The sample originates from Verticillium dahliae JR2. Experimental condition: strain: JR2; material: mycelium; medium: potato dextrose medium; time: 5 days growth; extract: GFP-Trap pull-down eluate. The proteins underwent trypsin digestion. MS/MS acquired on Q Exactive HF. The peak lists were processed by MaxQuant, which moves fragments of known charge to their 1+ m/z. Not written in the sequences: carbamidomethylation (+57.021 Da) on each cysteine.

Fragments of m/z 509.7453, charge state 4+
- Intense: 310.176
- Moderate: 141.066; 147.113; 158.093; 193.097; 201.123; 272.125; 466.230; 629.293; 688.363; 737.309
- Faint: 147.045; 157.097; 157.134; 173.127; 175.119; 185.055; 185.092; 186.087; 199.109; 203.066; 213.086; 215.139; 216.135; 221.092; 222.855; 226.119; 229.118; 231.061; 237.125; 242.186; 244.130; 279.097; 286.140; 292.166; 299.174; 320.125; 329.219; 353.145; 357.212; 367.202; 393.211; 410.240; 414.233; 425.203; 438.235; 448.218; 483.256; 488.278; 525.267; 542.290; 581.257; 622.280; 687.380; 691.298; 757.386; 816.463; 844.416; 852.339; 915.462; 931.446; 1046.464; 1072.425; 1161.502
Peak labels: 147.113 is y1+; 310.176 is y2+; 425.203 is y3+; 629.293 is y5+; 757.386 is y6+; 844.416 is y7+; 931.446 is y8+; 466.230 is y8++; 1161.502 is y10+; 581.257 is y10++; 691.298 is y12++; 186.087 is b2+; 299.174 is b3+; 542.290 is b5+; 438.235 is b8++; 292.166 is y2-H2O+; 410.240 is b4-NH3+; 525.267 is b5-NH3+; 158.093 is a2+; 185.055 is int. DS-H2O; 193.097 is int. GY-CO; 201.123 is int. DI-CO; 203.066 is int. DS; 216.135 is int. SK; 221.092 is int. GY; 229.118 is int. DI; 231.061 is int. DD; 242.186 is int. IK; 244.130 is int. KD; 279.097 is int. YD; 286.140 is int. DIG; 320.125 is int. GFD; 357.212 is int. IKD; 414.233 is int. KDIG; 448.218 is int. KGFD
Suggested sequence: NAIKDIGYDDSSKGFDYK
P(correct): 0.99
Monoisotopic mass: 2034.9535 Da
Explained intensity: 72%
Backbone bonds with an ion: 12 of 17
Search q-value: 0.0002
Neutral mass: 2034.952 Da